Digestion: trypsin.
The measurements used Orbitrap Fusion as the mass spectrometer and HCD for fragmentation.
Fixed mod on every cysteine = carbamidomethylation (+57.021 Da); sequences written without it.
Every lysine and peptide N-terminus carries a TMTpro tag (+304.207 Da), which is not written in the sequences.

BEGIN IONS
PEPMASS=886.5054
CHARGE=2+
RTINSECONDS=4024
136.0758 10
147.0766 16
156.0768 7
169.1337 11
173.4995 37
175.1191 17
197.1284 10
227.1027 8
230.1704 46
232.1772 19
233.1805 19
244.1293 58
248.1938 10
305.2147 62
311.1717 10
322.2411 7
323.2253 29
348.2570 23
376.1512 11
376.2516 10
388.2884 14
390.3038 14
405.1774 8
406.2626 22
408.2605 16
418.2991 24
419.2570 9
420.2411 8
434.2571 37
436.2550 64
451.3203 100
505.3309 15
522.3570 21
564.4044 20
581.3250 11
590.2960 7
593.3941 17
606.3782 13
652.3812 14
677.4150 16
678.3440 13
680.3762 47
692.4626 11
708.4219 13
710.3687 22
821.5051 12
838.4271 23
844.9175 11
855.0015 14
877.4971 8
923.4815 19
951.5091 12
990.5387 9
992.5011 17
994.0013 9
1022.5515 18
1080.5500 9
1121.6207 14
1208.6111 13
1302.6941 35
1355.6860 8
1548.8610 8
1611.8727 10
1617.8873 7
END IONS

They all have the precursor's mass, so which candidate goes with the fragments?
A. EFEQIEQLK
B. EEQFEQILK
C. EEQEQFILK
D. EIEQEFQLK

Answer: A (EFEQIEQLK). b and y ions that find a matching peak: 11 for A, 5 for B, 4 for C and 6 for D.

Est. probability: 0.99
Explained peaks:
451.3203  y1
305.2147  whole tag
434.2571  b1
838.4271  b4
710.3687  b3
406.2626  a1
564.4044  y2
1208.6111  b7
821.5051  y4
951.5091  b5
581.3250  b2
692.4626  y3
1080.5500  b6
405.1774  int(FEQ)
877.4971  parent-H2O^2